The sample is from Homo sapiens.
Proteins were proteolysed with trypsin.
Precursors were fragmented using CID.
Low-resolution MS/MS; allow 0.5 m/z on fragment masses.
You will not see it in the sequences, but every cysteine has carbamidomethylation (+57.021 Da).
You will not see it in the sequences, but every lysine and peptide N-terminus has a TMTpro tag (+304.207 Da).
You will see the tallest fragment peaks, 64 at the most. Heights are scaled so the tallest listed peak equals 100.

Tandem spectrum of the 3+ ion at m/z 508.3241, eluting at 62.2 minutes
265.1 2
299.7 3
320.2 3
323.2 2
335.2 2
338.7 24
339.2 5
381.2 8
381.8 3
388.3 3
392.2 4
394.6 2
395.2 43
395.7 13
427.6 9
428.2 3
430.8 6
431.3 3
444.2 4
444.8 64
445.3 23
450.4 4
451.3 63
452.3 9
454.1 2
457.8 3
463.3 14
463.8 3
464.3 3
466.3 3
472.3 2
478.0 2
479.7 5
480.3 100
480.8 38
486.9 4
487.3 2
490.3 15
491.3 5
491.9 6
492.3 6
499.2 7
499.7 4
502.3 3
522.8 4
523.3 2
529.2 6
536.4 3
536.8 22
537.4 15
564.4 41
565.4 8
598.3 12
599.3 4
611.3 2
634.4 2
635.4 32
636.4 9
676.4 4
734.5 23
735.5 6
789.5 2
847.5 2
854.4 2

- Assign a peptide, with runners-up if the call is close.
  SHFIVALK
Estimated confidence: 99%
Other candidates: none

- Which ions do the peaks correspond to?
  480.3 is b6²⁺, 444.8 is b5²⁺, 451.3 is y1, 395.2 is b4²⁺, 564.4 is y2, 635.4 is y3, 338.7 is b3²⁺, 734.5 is y4, 536.8 is b7²⁺, 452.3 is y1 13C, 636.4 is y3 13C, 565.4 is y2 13C, 735.5 is y4 13C, 529.2 is b2, 676.4 is b3, 392.2 is b1, 789.5 is b4, 847.5 is y5

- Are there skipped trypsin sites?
  The peptide contains none.

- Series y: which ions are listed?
  y1, y2, y3, y4 and y5.

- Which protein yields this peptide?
  Aurora kinase B (AURKB, Q96GD4), residues 99 to 106; the same sequence is also encoded elsewhere (other genes: 1).

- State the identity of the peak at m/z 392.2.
  The peak at m/z 392.2 is the ion b1, which here means the first residue (S), charge 1+.